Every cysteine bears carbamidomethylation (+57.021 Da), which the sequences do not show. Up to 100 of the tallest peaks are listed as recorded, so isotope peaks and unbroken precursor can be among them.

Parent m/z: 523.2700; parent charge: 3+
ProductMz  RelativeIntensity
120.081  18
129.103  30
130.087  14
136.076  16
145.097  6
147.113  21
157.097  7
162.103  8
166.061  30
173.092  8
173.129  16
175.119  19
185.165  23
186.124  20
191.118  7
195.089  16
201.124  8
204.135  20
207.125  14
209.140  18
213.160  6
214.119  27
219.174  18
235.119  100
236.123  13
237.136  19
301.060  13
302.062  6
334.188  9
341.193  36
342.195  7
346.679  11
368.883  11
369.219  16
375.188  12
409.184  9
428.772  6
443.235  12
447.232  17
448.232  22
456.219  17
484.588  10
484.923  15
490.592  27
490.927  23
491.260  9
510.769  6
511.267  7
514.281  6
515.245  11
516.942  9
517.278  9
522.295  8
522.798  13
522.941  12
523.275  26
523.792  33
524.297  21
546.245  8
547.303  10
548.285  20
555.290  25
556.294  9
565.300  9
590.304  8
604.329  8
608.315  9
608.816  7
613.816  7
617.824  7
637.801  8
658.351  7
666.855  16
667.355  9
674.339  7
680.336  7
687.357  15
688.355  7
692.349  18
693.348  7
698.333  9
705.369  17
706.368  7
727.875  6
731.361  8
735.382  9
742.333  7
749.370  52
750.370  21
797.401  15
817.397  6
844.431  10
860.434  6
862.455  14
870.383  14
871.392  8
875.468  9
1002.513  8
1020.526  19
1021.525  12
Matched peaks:
147.113: y1
204.135: y2
341.193: y3
456.219: y4
555.290: y5
692.349: y6
346.679: y6++
749.370: y7
375.188: y7++
862.455: y8
1020.526: y10
510.769: y10++
666.855: y13++
735.382: y14++
490.592: y14+++
235.119: b2
334.188: b3
448.232: b4
547.303: b5
705.369: b7
875.468: b9
613.816: b12++
129.103: y1-H2O
130.087: y1-NH3
186.124: y2-H2O
674.339: y6-H2O
731.361: y7-H2O
1002.513: y10-H2O
608.315: y12-H2O++
687.357: b7-H2O
207.125: a2
516.942: parent-H2O+++
522.941: parent+++
157.097: VG internal
195.089: GH internal
209.140: HV-CO internal
214.119: VN internal
237.136: HV internal
409.184: GHVD internal
236.123: b2 isotope
342.195: y3 isotope
490.927: y14+++ isotope
491.260: y14+++ 2nd isotope
511.267: y10++ isotope
517.278: parent-H2O+++ isotope
523.275: parent+++ isotope
556.294: y5 isotope
608.816: y12-H2O++ isotope
667.355: y13++ isotope
688.355: b7-H2O isotope
693.348: y6 isotope
706.368: b7 isotope
750.370: y7 isotope
1021.525: y10 isotope
Possible sequences:
  PHVNVGTIGHVDHGK with an M+1 precursor: 90%
Modified residues: none; Theoretical neutral mass: 1565.8063 Da; Taxon: Homo sapiens; Precursor neutral mass: 1566.788 Da (M+1 peak); Order not fixed by the main ion series: G6-T7

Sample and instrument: The sample analysed here came from Homo sapiens. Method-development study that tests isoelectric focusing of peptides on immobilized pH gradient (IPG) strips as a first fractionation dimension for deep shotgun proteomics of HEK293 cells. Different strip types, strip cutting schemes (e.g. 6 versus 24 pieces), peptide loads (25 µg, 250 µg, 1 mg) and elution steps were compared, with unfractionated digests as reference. The sample: run type: fraction series; strain: HEK293; material: cells; dose: 250 µg peptide; fraction: 06. The peptides come from proteins digested with trypsin. These are HCD spectra.